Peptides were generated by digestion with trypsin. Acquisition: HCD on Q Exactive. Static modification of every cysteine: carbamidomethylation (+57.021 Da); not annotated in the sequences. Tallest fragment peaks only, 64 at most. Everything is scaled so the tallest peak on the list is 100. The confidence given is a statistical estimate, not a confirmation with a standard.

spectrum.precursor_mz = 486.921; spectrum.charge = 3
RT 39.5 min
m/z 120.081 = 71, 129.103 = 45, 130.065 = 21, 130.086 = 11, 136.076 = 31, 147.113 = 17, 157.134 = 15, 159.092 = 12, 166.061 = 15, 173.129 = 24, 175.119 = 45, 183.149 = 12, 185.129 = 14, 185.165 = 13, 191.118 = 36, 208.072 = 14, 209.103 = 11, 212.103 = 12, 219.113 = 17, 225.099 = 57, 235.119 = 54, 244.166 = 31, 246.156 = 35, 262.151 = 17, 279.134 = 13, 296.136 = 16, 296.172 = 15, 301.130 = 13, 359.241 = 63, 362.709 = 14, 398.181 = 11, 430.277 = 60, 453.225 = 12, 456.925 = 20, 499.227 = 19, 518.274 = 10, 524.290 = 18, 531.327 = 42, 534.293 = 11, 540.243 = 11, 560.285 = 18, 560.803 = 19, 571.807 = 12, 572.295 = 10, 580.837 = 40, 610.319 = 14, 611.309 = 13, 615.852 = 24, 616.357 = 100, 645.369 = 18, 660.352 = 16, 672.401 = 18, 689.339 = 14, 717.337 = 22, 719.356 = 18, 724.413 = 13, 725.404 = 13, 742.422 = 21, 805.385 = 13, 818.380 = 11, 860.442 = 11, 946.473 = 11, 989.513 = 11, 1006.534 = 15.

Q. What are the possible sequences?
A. FAPHYTPNTAIAR
Confidence: 0.99

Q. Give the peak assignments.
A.
| m/z | ion |
|---|---|
| 120.081 | imm. F |
| 136.076 | imm. Y |
| 175.119 | y1 |
| 191.118 | a2 |
| 219.113 | b2 |
| 246.156 | y2 |
| 359.241 | y3 |
| 362.709 | y7-H2O^2 |
| 398.181 | internal PHY |
| 430.277 | y4 |
| 453.225 | b4 |
| 499.227 | internal PHYT |
| 531.327 | y5 |
| 572.295 | y10^2 |
| 645.369 | y6 |
| 689.339 | a6 |
| 717.337 | b6 |
| 724.413 | y7-H2O |
| 742.422 | y7 |
| 989.513 | y9-NH3 |
| 1006.534 | y9 |

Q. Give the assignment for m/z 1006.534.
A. m/z 1006.534 is labelled y9, which refers to the last 9 residues (YTPNTAIAR), charge 1+.

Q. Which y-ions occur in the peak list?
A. y1, y2, y3, y4, y5, y6, y7, y9 and y10.

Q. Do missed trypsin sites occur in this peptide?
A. No.

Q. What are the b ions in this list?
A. b2, b4 and b6.